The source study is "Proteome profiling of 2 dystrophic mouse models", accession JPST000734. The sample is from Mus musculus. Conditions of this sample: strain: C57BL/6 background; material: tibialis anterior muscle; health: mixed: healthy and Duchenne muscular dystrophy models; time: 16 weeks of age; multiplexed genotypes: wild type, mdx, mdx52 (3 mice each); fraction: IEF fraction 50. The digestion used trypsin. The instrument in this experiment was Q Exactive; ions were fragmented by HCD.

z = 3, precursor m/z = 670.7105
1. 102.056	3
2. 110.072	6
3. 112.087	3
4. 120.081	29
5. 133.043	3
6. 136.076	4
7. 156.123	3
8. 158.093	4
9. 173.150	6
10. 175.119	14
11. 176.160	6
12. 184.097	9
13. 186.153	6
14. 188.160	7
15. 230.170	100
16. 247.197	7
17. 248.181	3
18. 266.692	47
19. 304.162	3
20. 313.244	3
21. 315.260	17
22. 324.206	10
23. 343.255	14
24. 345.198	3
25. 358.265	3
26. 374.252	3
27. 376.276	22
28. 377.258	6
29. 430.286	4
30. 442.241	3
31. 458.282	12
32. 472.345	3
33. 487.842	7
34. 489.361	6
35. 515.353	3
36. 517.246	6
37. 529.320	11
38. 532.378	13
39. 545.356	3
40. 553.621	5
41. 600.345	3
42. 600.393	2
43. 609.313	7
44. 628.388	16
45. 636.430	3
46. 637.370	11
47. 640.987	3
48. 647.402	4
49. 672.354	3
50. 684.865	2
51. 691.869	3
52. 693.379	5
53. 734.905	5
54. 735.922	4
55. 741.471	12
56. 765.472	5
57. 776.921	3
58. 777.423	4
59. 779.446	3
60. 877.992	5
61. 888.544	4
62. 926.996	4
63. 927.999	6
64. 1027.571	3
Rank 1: [TMT6plex]-K[Succinyl]AVLFC[Carbamidomethyl]LSDDK[TMT6plex]R
Estimated probability: 90%
Modified residues: a TMT 6/10/11-plex tag on the N-terminus, succinylation on K1, carbamidomethylation on C6 and a TMT 6/10/11-plex tag on K11 | Monoisotopic mass: 2009.1021 Da | Precursor mass error: +3.7 ppm | Backbone bonds with an ion: 8 of 11 | Protein: Cofilin-2 (Cfl2, P45591) | Organism: Mus musculus | Observed mass: 2009.110 Da | Stretches of unproven order: C6-D9
Marked peaks:
1. 102.056	3 <none>
2. 110.072	6 <none>
3. 112.087	3 <imm. R-NH3>
4. 120.081	29 <imm. F>
5. 133.043	3 <imm. C(cam)>
6. 136.076	4 <none>
7. 156.123	3 <none>
8. 158.093	4 <y1-NH3>
9. 173.150	6 <none>
10. 175.119	14 <y1>
11. 176.160	6 <none>
12. 184.097	9 <none>
13. 186.153	6 <none>
14. 188.160	7 <none>
15. 230.170	100 <intact tag>
16. 247.197	7 <none>
17. 248.181	3 <none>
18. 266.692	47 <y2++>
19. 304.162	3 <none>
20. 313.244	3 <none>
21. 315.260	17 <none>
22. 324.206	10 <y3++>
23. 343.255	14 <none>
24. 345.198	3 <none>
25. 358.265	3 <none>
26. 374.252	3 <none>
27. 376.276	22 <none>
28. 377.258	6 <none>
29. 430.286	4 <a1>
30. 442.241	3 <none>
31. 458.282	12 <b1>
32. 472.345	3 <none>
33. 487.842	7 <none>
34. 489.361	6 <none>
35. 515.353	3 <y2-NH3>
36. 517.246	6 <none>
37. 529.320	11 <b2>
38. 532.378	13 <y2>
39. 545.356	3 <none>
40. 553.621	5 <none>
41. 600.345	3 <none>
42. 600.393	2 <a3>
43. 609.313	7 <none>
44. 628.388	16 <b3>
45. 636.430	3 <none>
46. 637.370	11 <none>
47. 640.987	3 <none>
48. 647.402	4 <y3>
49. 672.354	3 <none>
50. 684.865	2 <none>
51. 691.869	3 <y9++>
52. 693.379	5 <none>
53. 734.905	5 <none>
54. 735.922	4 <none>
55. 741.471	12 <b4>
56. 765.472	5 <none>
57. 776.921	3 <y11++>
58. 777.423	4 <y11++ isotope>
59. 779.446	3 <none>
60. 877.992	5 <none>
61. 888.544	4 <b5>
62. 926.996	4 <none>
63. 927.999	6 <none>
64. 1027.571	3 <none>